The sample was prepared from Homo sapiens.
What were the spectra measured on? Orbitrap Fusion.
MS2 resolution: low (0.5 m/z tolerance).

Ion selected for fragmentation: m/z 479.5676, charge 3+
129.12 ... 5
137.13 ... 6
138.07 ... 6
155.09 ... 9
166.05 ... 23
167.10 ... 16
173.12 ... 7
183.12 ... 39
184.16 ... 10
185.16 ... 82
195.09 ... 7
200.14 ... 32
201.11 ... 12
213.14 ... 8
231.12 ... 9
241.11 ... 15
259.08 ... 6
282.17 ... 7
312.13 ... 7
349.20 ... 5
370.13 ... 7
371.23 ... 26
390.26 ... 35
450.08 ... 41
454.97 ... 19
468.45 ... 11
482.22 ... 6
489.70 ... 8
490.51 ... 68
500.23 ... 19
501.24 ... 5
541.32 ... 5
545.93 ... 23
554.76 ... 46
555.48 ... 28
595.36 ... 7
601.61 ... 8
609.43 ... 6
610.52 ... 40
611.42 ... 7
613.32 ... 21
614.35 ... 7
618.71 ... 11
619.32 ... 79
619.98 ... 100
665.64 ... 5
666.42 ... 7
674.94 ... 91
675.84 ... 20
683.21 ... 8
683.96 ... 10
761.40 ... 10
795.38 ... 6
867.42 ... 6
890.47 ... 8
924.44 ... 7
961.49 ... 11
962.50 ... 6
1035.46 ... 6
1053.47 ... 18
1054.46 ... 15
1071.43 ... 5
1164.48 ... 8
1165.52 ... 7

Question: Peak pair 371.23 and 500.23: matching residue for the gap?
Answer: The spacing comes out at 129.00. That corresponds to glutamate (E), residue mass 129.04.

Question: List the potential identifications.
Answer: AQEEAER[Label:13C(6)15N(4)]LEADR[Label:13C(6)15N(4)]
Probability: 99%

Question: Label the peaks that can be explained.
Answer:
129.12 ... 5 ?
137.13 ... 6 ?
138.07 ... 6 ?
155.09 ... 9 ?
166.05 ... 23 ?
167.10 ... 16 ?
173.12 ... 7 ?
183.12 ... 39 b2-17
184.16 ... 10 ?
185.16 ... 82 y1
195.09 ... 7 ?
200.14 ... 32 b2
201.11 ... 12 ?
213.14 ... 8 ?
231.12 ... 9 ?
241.11 ... 15 ?
259.08 ... 6 ?
282.17 ... 7 y2-18
312.13 ... 7 b3-17
349.20 ... 5 ?
370.13 ... 7 ?
371.23 ... 26 y3
390.26 ... 35 y6(2+)
450.08 ... 41 ?
454.97 ... 19 y7(2+)
468.45 ... 11 ?
482.22 ... 6 y4-18
489.70 ... 8 ?
490.51 ... 68 y8(2+)
500.23 ... 19 y4
501.24 ... 5 ?
541.32 ... 5 ?
545.93 ... 23 y9-18(2+)
554.76 ... 46 y9(2+)
555.48 ... 28 ?
595.36 ... 7 y5-18
601.61 ... 8 ?
609.43 ... 6 ?
610.52 ... 40 y10-18(2+)
611.42 ... 7 ?
613.32 ... 21 y5
614.35 ... 7 y5 M+1
618.71 ... 11 ?
619.32 ... 79 y10(2+)
619.98 ... 100 ?
665.64 ... 5 ?
666.42 ... 7 ?
674.94 ... 91 ?
675.84 ... 20 ?
683.21 ... 8 ?
683.96 ... 10 ?
761.40 ... 10 y6-18
795.38 ... 6 ?
867.42 ... 6 ?
890.47 ... 8 y7-18
924.44 ... 7 ?
961.49 ... 11 y8-18
962.50 ... 6 ?
1035.46 ... 6 ?
1053.47 ... 18 ?
1054.46 ... 15 ?
1071.43 ... 5 ?
1164.48 ... 8 ?
1165.52 ... 7 ?

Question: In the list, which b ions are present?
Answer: b2.

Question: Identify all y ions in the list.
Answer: y1, y3, y4, y5, y6, y7, y8, y9 and y10.

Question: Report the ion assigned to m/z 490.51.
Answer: m/z 490.51 is y8(2+): the last 8 residues (AERLEADR), charge 2+.